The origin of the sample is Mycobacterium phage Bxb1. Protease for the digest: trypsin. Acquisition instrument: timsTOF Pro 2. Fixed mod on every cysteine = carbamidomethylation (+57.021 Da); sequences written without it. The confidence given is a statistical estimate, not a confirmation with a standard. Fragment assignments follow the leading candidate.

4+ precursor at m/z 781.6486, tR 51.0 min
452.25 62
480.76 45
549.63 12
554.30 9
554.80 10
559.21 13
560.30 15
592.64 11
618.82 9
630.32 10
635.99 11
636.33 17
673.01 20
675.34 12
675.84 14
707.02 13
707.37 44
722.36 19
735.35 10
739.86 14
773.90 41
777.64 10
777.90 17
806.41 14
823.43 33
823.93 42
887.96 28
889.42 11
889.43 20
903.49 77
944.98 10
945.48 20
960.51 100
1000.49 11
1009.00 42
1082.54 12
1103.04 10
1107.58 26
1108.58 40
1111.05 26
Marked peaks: 452.25 [y8++], 480.76 [y9++], 560.30 [y5], 630.32 [b18+++], 673.01 [b19+++], 675.34 [y12++], 675.84 [y12++ isotope], 707.37 [y6], 739.86 [y13++], 773.90 [b15++], 806.41 [b23+++], 823.43 [b16++], 823.93 [b16++ isotope], 887.96 [b17++], 903.49 [y8], 944.98 [b18++], 945.48 [b18++ isotope], 960.51 [y9], 1000.49 [b19-NH3++], 1009.00 [b19++], 1082.54 [b20++], 1107.58 [y10], 1111.05 [b21++]
What it could be:
* LKPAFDGLKESMSAAVENQFGPVFDQLGK - 90%
Calculated mass: 3122.5747 Da; Error: -3.0 ppm; Share of listed intensity explained: 75%; Cleavages seen: 9 of 28; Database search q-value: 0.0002; Protein match: Tapemeasure protein (22, Q9B099); Location: 154-182; Species: Mycobacterium phage; Measured neutral mass: 3122.565 Da; Order taken from the database: L1-A15, P22-V23, D25-K29